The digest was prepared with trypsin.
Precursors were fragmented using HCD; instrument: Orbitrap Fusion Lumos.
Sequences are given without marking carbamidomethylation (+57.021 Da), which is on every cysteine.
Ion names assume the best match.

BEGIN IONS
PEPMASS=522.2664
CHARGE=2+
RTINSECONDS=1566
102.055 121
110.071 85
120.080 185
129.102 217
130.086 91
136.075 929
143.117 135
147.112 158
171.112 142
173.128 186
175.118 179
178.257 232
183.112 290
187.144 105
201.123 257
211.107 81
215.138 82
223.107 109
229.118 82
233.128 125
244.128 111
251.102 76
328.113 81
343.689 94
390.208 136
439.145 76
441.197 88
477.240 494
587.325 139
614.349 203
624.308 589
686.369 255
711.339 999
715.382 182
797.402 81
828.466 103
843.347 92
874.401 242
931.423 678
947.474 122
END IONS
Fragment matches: a2 201.123, y6 686.369, y1-H2O 129.102, y1 147.112, a1 102.055, y6²⁺ 343.689, y1-NH3 130.086, b2 229.118, b2-H2O 211.107, y7-H2O 797.402
Top hit: EVEPDDLVK, probability 0.90
Molecular formula: C45H74N10O18 | Calculated monoisotopic mass: 1042.5183 Da | Error: -0.0 ppm | Share of listed intensity explained: 17% | Bond coverage: 3 of 8 | Precursor neutral mass: 1042.518 Da | Stretches of unproven order: E1-V2, P4-V8